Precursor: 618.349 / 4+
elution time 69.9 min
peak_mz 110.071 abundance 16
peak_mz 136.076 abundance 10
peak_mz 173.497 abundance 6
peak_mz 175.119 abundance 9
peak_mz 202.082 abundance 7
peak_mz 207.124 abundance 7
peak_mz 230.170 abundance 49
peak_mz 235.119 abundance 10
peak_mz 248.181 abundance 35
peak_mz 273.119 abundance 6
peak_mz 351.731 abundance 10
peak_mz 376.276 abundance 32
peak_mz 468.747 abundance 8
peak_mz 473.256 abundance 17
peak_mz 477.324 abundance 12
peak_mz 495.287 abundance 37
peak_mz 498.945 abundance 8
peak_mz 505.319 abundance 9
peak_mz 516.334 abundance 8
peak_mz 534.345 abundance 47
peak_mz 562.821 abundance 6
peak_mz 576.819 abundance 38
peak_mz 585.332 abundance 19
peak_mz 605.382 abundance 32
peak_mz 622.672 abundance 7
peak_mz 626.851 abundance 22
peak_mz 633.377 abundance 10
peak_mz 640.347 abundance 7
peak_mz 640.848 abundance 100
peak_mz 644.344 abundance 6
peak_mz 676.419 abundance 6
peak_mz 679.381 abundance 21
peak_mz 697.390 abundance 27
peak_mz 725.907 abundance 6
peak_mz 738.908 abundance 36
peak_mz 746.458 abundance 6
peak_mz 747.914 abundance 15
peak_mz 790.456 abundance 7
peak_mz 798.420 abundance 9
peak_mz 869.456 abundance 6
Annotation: imm. Y (136.08) | int SN (202.08) | tag ion (230.17) | int SNA (273.12) | b2++ (351.73) | y1 (376.28) | y2 (477.32) | b5++ (495.29) | y3-H2O (516.33) | y3 (534.35) | b6++ (576.82) | y4 (605.38) | b7++ (640.85) | y5 (676.42) | b8++ (697.39) | b9-H2O++ (738.91) | b9++ (747.91) | y6 (790.46)
Best match: [TMT6plex]-K[TMT6plex]DTGEYQITVSNAAGTK[TMT6plex] - firm, 99%
Modified residues: a TMT 6/10/11-plex tag on the N-terminus, a TMT 6/10/11-plex tag on K1 and a TMT 6/10/11-plex tag on K17; Calculated mass: 2469.3684 Da; Explained intensity: 66%; Backbone bonds with an ion: 12 of 16; Stretches of unproven order: K1-D2, T3-E5, V10-S11

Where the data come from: The analysed material came from Sus scrofa domesticus. Enzymatic digestion was performed using trypsin. Which instrument and fragmentation? Orbitrap Fusion and HCD.